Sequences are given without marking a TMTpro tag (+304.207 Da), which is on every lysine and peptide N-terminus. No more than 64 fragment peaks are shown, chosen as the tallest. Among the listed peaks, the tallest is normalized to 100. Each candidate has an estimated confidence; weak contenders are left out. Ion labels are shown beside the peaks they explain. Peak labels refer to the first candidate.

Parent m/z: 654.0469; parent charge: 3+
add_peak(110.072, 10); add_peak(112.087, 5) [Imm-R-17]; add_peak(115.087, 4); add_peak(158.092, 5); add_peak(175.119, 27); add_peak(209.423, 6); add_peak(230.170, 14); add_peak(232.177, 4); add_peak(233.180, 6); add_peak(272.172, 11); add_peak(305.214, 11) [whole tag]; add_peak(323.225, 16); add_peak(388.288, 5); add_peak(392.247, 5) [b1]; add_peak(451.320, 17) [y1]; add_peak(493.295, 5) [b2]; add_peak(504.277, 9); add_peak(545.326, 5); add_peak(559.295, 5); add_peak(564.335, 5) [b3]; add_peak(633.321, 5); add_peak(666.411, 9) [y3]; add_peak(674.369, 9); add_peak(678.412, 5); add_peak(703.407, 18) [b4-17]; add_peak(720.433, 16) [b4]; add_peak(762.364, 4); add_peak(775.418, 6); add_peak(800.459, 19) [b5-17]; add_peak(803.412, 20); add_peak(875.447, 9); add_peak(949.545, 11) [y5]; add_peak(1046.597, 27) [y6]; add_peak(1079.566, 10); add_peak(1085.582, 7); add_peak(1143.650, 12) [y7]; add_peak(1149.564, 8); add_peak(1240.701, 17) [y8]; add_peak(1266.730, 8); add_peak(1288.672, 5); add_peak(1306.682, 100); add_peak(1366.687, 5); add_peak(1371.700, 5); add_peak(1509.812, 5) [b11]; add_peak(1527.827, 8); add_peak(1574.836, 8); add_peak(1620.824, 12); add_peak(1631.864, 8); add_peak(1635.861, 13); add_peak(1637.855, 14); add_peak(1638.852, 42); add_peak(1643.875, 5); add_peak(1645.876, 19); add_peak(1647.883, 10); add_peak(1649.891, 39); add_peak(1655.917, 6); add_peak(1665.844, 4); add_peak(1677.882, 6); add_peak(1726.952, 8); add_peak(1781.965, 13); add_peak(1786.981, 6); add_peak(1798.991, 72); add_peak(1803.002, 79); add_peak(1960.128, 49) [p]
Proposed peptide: STARPPPPWSQK, confident
Mods: only the fixed ones
Monoisotopic mass: 1959.1187 Da
Mass error: +0.1 ppm
Share of listed intensity explained: 25%
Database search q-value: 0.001
Source protein: Protein SCO1 homolog, mitochondrial (SCO1, O75880)
Organism: Homo sapiens
Peptide ends: one end was not made by the enzyme
Stretches of unproven order: P8-W9, S10-Q11

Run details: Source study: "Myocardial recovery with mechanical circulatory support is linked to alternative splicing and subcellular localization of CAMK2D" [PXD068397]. Sample species: Homo sapiens. The proteins underwent trypsin digestion. Note that the instrument was Q Exactive HF-X. Charge deconvolution was applied to those fragments whose charge was readable.